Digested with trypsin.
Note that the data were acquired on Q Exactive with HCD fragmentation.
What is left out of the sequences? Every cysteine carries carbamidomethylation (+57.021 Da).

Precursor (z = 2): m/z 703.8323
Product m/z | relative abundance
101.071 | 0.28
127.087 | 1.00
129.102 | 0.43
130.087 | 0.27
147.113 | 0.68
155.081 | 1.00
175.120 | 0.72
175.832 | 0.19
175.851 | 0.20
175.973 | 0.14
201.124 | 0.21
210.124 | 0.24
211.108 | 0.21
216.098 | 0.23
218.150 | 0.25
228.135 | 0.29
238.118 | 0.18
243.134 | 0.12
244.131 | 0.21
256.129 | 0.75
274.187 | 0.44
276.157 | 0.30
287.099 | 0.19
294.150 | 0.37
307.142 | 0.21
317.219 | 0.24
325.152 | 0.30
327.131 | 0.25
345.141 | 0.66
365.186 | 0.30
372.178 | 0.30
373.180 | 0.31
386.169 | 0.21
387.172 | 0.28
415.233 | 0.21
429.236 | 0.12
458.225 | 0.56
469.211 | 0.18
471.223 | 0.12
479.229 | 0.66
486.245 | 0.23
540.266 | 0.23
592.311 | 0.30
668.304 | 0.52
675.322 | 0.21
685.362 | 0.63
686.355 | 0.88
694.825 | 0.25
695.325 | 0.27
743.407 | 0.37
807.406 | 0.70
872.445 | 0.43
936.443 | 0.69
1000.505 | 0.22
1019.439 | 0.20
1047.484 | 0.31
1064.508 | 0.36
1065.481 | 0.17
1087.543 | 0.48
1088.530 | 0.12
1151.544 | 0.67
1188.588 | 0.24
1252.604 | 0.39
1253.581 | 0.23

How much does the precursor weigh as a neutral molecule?
1405.650 Da, the result of (m/z minus 1.00728) times 2.

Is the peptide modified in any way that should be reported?
Yes, modified as follows: oxidation on M12.

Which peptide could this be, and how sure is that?
GPTSQESQLNAM(ox)K [99%]

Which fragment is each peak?
147.113 is y1 +K; 294.150 is y2 +M(ox); 365.186 is y3 +A; 479.229 is y4 +N; 592.311 is y5 +L; 807.406 is y7 +SQ; 936.443 is y8 +E; 1064.508 is y9 +Q; 1151.544 is y10 +S; 1252.604 is y11 +T; 675.322 is y12 2+ +P; 155.081 is b2 +GP; 256.129 is b3 +T; 471.223 is b5 +SQ; 129.102 is y1-H2O; 130.087 is y1-NH3; 415.233 is y4-CH4SO; 743.407 is y7-CH4SO; 872.445 is y8-CH4SO; 1000.505 is y9-CH4SO; 1047.484 is y9-NH3; 1087.543 is y10-CH4SO; 1188.588 is y11-CH4SO; 238.118 is b3-H2O; 325.152 is b4-H2O; 127.087 is a2; 228.135 is a3; 694.825 is prec-H2O 2+; 695.325 is prec-NH3 2+; 216.098 is internal-SQ; 327.131 is internal-SQE-H2O; 345.141 is internal-SQE; 458.225 is internal-ESQL; 101.071 is imm Q

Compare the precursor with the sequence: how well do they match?
theoretical_mz=703.8326; error=-0.5 ppm.

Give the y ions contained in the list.
y1, y2, y3, y4, y5, y7, y8, y9, y10, y11 and y12.

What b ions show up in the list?
b2, b3 and b5.